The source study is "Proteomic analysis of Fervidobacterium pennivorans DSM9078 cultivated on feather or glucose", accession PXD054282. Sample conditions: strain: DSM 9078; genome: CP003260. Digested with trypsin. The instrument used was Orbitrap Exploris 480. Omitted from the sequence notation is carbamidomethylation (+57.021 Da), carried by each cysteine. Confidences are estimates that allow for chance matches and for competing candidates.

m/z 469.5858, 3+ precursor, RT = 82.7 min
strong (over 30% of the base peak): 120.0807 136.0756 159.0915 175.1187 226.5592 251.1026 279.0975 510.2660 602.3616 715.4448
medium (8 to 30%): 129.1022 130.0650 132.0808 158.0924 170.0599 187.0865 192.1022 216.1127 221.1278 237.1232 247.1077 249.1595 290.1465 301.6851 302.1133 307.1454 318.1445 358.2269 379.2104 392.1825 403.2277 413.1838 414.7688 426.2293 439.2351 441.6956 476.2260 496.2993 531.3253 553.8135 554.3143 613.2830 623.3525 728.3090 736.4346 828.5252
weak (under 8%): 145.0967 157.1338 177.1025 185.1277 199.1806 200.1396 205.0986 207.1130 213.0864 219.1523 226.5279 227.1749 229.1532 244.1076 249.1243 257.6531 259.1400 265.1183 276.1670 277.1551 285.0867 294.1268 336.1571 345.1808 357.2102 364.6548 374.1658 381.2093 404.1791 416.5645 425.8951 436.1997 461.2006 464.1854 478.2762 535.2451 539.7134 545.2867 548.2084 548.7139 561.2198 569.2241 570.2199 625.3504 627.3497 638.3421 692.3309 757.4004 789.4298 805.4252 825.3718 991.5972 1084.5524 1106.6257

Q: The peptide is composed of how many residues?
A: 12 residues long.

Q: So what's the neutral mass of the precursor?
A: By the relation M = (m/z − 1.00728) × 3, M is 1405.736 Da.

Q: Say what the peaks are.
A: y1 +R (175.1187); y2 +D (290.1465); y3 +L (403.2277); y4 +K (531.3253); y5 +A (602.3616); y5 2+ (301.6851); y6 +L (715.4448); y6 2+ (358.2269); y7 +L (828.5252); y7 2+ (414.7688); y8 +Y (991.5972); y8 2+ (496.2993); y9 +D (1106.6257); y9 2+ (553.8135); y1-NH3 (158.0924); y4-NH3 2+ (257.6531); y10-NH3 2+ (638.3421); internal KLD (357.2102); internal DYL (392.1825); imm Y (136.0756); imm W (159.0915); y9 2+ isotope (554.3143)

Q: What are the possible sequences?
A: GGWDYLLAKLDR (99%)

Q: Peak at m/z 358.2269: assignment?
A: It is y6 2+ at m/z 358.2269: the last 6 residues (LAKLDR), charge 2+.

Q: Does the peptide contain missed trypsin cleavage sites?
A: 1 skipped, after K9.

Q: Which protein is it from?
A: Fibronectin type-III domain-containing protein (Ferpe_1845, H9UEF3), residues 834 to 845.